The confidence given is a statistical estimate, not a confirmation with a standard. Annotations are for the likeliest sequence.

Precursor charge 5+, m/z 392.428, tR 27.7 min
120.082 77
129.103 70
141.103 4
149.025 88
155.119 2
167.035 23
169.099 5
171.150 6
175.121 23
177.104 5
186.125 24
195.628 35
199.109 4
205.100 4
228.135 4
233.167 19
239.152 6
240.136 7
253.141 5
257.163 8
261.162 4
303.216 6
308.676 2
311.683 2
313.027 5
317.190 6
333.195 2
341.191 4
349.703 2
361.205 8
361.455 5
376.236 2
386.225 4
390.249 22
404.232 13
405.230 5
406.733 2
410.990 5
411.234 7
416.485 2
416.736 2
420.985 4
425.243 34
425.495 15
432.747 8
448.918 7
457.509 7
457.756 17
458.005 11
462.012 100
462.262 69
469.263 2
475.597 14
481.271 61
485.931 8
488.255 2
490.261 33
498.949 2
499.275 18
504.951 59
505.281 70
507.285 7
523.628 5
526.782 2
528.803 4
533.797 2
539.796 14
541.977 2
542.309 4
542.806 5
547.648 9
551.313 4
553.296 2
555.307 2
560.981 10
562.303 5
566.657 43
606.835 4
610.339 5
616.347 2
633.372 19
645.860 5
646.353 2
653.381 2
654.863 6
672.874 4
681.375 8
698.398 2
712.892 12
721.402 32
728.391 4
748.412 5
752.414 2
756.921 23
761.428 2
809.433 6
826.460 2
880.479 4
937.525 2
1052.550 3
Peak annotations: 175.12: y1 +R | 303.22: y2 +K | 390.25: y3 +S | 195.63: y3++ | 505.28: y4 +D | 253.14: y4++ | 169.10: y4+++ | 633.37: y5 +K | 317.19: y5++ | 761.43: y6 +Q | 416.74: y7++ +A | 672.87: y11++ | 448.92: y11+++ | 721.40: y12++ +P | 481.27: y12+++ | 756.92: y13++ +A | 504.95: y13+++ | 547.65: y14+++ +K | 566.66: y15+++ +G | 261.16: b2 +LF | 523.63: b14+++ | 488.26: y4-NH3 | 616.35: y5-NH3 | 308.68: y5-NH3++ | 712.89: y12-NH3++ | 748.41: y13-NH3++ | 654.86: b12-NH3++ | 233.17: a2 | 177.10: FG-CO internal | 186.13: GK internal | 205.10: FG internal | 257.16: QK internal | 333.20: FGK internal | 404.23: FGKA internal | 610.34: PLREN internal | 681.38: PLRENA internal | 120.08: imm. F
Assignment: LFGKAPLRENAQKDSKR (confidence 99%)
Modified residues: none; Calculated mass: 1957.0857 Da; Intensity explained: 47%; Protein: TBC1 domain family member 14 (TBC1D14, Q9P2M4); Location: 262-278; Precursor neutral mass: 1957.104 Da; Residues whose order the peaks leave open: L1-F2, L7-N10

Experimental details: The sample derives from Homo sapiens. Digestion enzyme: trypsin. Fragmentation type: HCD.